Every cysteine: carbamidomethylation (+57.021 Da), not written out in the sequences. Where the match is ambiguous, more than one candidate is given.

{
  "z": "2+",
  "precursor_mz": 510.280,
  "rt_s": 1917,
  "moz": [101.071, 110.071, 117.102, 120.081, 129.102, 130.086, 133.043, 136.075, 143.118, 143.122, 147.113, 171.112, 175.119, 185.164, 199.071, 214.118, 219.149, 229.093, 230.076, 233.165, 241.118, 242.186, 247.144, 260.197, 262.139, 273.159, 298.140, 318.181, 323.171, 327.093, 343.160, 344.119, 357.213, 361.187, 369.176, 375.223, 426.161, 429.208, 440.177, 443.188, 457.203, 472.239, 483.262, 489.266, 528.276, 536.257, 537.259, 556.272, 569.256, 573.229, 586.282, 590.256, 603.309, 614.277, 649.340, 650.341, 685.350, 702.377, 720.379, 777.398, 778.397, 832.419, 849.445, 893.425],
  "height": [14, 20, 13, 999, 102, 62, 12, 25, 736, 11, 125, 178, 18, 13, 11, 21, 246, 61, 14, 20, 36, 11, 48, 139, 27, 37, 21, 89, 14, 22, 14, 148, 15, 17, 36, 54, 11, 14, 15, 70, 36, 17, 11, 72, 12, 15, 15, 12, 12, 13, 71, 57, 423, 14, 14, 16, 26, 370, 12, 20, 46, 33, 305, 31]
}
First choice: GLFVNNDLK
Estimated probability: 99%
Formula: C46H74N12O14; Theoretical neutral mass: 1018.5447 Da; Explained intensity: 87%; Observed mass: 1018.545 Da; Residues the ladder does not order: G1-L2
Ion assignments:
- immonium F, 120.081
- y1-H2O, 129.102
- y1-NH3, 130.086
- a2, 143.118
- y1, 147.113
- b2, 171.112
- internal VN, 214.118
- internal FV-CO, 219.149
- internal NN, 229.093
- internal ND, 230.076
- y2-H2O, 242.186
- internal FV, 247.144
- y2, 260.197
- b3, 318.181
- internal NDL, 343.160
- internal NND, 344.119
- y3-H2O, 357.213
- internal FVN, 361.187
- y3, 375.223
- internal VNND, 443.188
- internal NNDL, 457.203
- y4-NH3, 472.239
- y4, 489.266
- y5-NH3, 586.282
- y5, 603.309
- y6-NH3, 685.350
- y6, 702.377
- y7-NH3, 832.419
- y7, 849.445

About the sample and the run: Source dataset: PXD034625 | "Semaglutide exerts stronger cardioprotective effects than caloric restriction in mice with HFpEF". organism=Mus musculus. Recorded for this sample: material: blood plasma. Cleavage enzyme: trypsin. Acquired with HCD fragmentation.